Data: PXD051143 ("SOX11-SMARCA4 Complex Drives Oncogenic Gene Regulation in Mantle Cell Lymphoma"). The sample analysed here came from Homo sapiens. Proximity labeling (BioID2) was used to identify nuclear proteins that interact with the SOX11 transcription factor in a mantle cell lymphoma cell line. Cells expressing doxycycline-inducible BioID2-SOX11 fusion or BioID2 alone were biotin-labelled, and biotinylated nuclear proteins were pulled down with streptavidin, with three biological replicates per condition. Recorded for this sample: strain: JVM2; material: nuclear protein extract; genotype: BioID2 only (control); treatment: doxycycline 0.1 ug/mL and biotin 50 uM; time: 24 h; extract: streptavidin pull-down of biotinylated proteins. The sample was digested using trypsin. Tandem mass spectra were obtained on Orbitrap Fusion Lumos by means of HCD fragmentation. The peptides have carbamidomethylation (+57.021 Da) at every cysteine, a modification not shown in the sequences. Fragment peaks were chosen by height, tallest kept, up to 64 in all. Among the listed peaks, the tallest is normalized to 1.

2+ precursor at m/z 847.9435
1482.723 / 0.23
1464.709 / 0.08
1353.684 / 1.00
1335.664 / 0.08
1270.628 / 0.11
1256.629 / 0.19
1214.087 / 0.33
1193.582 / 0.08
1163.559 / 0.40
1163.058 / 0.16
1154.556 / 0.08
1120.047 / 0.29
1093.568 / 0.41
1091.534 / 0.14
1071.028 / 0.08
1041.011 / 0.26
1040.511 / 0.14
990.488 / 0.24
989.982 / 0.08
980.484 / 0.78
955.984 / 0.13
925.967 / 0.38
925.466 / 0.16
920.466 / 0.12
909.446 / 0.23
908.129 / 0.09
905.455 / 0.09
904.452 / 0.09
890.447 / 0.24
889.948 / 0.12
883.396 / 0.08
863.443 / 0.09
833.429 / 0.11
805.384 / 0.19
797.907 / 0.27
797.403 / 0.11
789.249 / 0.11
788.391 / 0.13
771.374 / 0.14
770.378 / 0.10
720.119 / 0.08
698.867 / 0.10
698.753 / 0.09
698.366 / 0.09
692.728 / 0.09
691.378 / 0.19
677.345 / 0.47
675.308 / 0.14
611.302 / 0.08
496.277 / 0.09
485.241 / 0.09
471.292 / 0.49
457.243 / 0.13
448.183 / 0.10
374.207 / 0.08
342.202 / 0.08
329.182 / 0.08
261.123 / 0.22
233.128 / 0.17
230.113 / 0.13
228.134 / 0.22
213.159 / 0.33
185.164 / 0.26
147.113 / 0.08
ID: IVEPYIAW(+31.99)GYPNLK [high]
Modifications: dioxidation on W8; Explained intensity: 46%; Bonds covered: 9 of 13; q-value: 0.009; Organism: Homo sapiens; Order not shown by the fragments: I1-V2, G9-Y10, P11-L13
What each peak is: 1353.684 y11+, 980.484 y8+, 471.292 y4+, 677.345 y11++, 1093.568 y9+, 213.159 b2+, 185.164 a2+, 1482.723 y12+, 909.446 y7+, 261.123 int PY, 228.134 int NL, 691.378 y6+, 1256.629 y10+, 233.128 int PY-CO, 1464.709 y12-H2O+, 342.202 b3+, 147.113 y1+, 374.207 int PYI